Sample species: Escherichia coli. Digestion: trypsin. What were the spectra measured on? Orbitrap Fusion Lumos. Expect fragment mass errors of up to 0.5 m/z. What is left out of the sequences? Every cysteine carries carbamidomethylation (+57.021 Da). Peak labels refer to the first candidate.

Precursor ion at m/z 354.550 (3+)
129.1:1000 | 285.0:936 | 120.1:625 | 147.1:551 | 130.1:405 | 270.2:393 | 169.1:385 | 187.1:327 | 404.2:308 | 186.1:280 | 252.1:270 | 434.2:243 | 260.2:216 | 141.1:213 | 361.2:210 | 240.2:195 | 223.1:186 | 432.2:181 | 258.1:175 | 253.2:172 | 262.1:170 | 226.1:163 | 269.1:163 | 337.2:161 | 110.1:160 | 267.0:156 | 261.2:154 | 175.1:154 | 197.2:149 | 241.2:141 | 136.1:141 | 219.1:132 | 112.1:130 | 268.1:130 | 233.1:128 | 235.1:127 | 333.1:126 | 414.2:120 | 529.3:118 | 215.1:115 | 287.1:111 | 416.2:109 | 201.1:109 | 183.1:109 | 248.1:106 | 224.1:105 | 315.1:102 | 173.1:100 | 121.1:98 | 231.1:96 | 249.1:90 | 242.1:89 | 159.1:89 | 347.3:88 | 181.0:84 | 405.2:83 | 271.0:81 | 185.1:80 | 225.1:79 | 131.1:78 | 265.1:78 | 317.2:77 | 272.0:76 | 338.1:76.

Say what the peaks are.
{"y1": 147.1, "y2": 260.2, "y3": 361.2, "y4": 432.2, "y5": 529.3, "y5^2": 265.1, "b2": 159.1, "b3": 287.1, "b4": 434.2, "y1-H2O": 129.1, "b4-H2O": 416.2, "F immonium": 120.1}

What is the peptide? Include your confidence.
TGKFVPATLK
Est. probability: 0.99